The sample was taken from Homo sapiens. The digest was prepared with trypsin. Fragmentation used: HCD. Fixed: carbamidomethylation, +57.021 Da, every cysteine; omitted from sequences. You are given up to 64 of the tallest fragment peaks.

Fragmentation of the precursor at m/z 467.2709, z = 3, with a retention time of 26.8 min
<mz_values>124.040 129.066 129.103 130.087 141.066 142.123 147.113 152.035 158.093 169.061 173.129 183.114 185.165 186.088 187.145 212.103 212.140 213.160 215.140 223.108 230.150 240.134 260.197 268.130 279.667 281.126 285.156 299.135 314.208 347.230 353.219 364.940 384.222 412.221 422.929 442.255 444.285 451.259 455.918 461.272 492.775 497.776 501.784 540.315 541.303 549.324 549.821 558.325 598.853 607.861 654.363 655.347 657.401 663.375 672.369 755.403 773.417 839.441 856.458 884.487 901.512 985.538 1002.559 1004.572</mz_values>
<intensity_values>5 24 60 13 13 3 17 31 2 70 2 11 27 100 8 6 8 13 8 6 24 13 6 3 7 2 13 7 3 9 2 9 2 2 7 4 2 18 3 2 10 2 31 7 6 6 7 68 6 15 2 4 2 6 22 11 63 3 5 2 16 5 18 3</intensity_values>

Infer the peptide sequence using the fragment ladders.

The neutral mass of the precursor (m/z 467.2709, 3+) is 1398.791 Da.

y fragments, read from the C-terminus, starting with one water and one proton (19.018):
y1 147.113: +128.095 = K
y2 260.197: +113.084 = L/I
y3 347.230: +87.033 = S
y4 461.272: +114.042 = N
y5 558.325: +97.053 = P
y6 672.369: +114.044 = N
y7 773.417: +101.048 = T
y8 901.512: +128.095 = K
y9 1002.559: +101.047 = T
MH+ minus the last y ion: 397.24 = a gap, left open

For the b series, read from the N-terminus and start from a proton (1.007):
b2 186.088: +185.081 = a gap that could be A + N, or G + Q
b3 285.156: +99.068 = V

Between the cleavages of b 285.156 and y 1002.559, by the precursor mass: 113.09 = L/I

So far the sequence reads <185.081>VLTKTNPNSLK, with masses in place of the unread parts. Leu and Ile weigh the same, so both are written L.

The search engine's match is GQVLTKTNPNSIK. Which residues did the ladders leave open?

- GQ: calculated 185.080, observed 185.081
Whole peptide: calculated 1398.783 Da, measured 1398.791.

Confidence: firm
Fragment annotation: 129.103 is y1-18; 130.087 is y1-17; 147.113 is y1; 158.093 is a2; 169.061 is b2-17; 185.165 is int VL-28; 186.088 is b2; 187.145 is int LT-28; 212.103 is int NP; 212.140 is int TK-18; 213.160 is int VL; 215.140 is int LT; 230.150 is int TK; 260.197 is y2; 268.130 is b3-17; 279.667 is y5^2; 281.126 is int PNS-18; 285.156 is b3; 299.135 is int PNS; 314.208 is int VLT; 347.230 is y3; 412.221 is int PNSI; 442.255 is y8-18^2; 444.285 is int LTKT; 451.259 is y8^2; 461.272 is y4; 492.775 is y9-18^2; 501.784 is y9^2; 540.315 is y5-18; 541.303 is y5-17; 549.324 is y10-18^2; 549.821 is y10-18^2 isotope; 558.325 is y5; 598.853 is y11-18^2; 607.861 is y11^2; 654.363 is y6-18; 655.347 is y6-17; 663.375 is y12-17^2; 672.369 is y6; 755.403 is y7-18; 773.417 is y7; 884.487 is y8-17; 901.512 is y8; 985.538 is y9-17; 1002.559 is y9